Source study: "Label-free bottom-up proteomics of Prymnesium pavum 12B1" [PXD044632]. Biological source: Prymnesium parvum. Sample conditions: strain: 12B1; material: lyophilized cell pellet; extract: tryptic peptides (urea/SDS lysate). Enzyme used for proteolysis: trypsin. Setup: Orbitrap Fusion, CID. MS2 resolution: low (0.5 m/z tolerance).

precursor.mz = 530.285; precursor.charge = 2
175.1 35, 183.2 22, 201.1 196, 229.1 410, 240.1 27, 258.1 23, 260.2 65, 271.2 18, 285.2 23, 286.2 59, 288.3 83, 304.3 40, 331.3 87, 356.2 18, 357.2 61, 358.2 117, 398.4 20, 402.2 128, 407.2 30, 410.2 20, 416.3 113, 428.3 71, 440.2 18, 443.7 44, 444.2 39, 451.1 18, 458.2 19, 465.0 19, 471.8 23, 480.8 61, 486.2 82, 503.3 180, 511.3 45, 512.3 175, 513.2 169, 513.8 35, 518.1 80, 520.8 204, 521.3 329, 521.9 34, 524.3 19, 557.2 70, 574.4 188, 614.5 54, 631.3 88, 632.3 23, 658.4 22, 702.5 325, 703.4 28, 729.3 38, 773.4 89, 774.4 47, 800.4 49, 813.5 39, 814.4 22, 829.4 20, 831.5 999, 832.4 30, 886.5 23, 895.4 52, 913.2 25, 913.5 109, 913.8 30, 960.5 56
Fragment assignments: 260.2 is y2 +IK; 331.3 is y3 +A; 402.2 is y4 +A; 503.3 is y5 +T; 574.4 is y6 +A; 702.5 is y7 +Q; 831.5 is y8 +E; 416.3 is y8^2; 960.5 is y9 +E; 480.8 is y9^2; 229.1 is b2 +VE; 358.2 is b3 +E; 486.2 is b4 +Q; 557.2 is b5 +A; 658.4 is b6 +T; 729.3 is b7 +A; 800.4 is b8 +A; 913.5 is b9 +I; 813.5 is y8-H2O; 895.4 is b9-H2O; 201.1 is a2; 521.3 is p-H2O^2; 703.4 is y7+i; 832.4 is y8+i
Shortlist: {"VEEQATAAIK": 0.99}
Mods: none
Chemical formula: C45H78N12O17
Calculated mass: 1058.5608 Da
Share of listed intensity explained: 66%
Taxon: Prymnesium parvum